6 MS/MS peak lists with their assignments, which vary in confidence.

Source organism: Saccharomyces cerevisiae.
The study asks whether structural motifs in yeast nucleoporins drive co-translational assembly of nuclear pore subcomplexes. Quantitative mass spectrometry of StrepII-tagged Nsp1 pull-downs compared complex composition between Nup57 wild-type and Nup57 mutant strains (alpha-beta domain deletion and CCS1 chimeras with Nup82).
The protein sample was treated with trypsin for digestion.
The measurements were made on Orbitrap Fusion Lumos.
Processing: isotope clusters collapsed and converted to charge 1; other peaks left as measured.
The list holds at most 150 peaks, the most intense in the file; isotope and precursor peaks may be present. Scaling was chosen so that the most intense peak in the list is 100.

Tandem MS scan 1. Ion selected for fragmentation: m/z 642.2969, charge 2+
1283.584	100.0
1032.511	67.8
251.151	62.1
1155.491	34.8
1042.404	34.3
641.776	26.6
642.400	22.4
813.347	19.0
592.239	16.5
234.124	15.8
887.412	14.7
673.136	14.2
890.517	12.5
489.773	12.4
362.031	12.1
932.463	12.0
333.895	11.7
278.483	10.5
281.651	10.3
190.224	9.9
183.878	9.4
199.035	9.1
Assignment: no confident match
Neutral mass: 1282.579 Da

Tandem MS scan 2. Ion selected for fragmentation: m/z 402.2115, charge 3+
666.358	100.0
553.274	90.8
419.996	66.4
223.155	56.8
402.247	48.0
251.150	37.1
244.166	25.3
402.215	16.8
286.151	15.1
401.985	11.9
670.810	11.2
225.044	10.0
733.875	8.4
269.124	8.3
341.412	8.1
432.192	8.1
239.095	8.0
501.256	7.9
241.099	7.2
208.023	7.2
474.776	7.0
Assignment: not identified
Neutral mass: 1203.613 Da

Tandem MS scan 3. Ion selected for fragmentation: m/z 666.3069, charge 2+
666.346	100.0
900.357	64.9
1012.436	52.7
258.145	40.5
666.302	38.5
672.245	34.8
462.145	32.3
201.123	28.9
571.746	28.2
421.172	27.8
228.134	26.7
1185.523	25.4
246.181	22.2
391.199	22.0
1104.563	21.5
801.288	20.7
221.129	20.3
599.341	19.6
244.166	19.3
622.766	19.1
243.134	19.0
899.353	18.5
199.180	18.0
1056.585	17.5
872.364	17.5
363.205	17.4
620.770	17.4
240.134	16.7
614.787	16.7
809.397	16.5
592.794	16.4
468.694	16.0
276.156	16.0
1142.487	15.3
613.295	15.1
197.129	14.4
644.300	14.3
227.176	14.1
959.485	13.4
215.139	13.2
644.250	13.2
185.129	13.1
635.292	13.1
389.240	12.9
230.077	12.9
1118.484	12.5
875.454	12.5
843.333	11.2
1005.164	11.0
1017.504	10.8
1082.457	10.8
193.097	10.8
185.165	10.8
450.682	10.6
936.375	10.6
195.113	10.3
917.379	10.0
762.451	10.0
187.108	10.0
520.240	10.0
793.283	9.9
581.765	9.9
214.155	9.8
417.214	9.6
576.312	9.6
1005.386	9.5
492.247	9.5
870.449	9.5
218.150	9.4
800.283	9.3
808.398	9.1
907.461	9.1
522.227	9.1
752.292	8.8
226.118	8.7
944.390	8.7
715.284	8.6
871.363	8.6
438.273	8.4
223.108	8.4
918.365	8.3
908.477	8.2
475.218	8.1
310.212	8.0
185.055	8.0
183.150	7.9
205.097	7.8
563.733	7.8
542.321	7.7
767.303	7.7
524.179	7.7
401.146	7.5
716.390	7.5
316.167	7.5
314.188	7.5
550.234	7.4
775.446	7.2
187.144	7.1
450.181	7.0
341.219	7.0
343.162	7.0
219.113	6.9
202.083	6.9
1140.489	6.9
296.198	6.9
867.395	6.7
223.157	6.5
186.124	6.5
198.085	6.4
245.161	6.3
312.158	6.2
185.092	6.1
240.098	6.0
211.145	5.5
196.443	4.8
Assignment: unidentified
Neutral mass: 1330.599 Da

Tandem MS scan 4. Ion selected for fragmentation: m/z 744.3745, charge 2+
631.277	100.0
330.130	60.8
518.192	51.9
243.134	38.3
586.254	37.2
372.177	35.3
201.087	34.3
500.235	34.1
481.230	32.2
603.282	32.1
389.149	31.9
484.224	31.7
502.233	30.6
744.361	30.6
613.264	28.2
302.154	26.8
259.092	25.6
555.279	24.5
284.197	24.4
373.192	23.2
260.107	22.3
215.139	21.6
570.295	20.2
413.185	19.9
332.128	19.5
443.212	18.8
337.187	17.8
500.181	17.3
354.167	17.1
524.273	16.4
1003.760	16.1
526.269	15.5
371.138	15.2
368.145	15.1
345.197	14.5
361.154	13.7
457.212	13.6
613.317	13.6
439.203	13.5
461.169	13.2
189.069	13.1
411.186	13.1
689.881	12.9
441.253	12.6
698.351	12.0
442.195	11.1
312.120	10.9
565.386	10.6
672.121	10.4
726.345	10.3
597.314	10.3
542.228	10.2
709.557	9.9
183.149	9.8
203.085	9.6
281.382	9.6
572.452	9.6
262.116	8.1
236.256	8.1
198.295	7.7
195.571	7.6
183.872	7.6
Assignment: none found
Neutral mass: 1486.734 Da

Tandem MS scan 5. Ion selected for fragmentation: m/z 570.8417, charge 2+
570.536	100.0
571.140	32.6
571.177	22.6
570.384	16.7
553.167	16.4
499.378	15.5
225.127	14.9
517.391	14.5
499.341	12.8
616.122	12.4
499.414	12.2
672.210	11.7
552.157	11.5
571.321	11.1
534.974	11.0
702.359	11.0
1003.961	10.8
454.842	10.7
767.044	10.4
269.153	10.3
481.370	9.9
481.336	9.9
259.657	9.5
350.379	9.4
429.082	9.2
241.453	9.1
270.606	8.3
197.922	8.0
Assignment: no peptide assigned
Neutral mass: 1139.669 Da

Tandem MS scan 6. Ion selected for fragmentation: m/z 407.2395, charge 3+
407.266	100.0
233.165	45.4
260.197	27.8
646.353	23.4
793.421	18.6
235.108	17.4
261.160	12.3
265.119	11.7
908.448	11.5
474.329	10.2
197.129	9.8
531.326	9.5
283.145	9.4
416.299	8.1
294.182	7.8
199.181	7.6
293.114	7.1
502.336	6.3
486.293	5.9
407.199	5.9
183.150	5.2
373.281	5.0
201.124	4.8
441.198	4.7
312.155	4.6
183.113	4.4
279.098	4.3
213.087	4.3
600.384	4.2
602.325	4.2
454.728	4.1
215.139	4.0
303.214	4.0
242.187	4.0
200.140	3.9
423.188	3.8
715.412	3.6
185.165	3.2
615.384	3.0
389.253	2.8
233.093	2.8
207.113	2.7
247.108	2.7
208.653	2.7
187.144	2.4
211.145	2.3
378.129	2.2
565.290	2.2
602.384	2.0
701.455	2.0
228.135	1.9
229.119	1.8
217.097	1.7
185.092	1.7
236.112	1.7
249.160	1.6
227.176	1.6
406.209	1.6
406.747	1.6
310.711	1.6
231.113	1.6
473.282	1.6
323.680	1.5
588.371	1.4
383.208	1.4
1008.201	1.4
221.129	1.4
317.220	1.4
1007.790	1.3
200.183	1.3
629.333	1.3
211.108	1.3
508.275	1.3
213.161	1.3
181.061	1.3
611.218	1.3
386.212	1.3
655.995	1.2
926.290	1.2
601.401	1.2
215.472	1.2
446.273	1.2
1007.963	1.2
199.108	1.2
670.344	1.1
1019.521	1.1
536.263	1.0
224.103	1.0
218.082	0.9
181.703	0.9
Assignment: no reliable match
Neutral mass: 1218.697 Da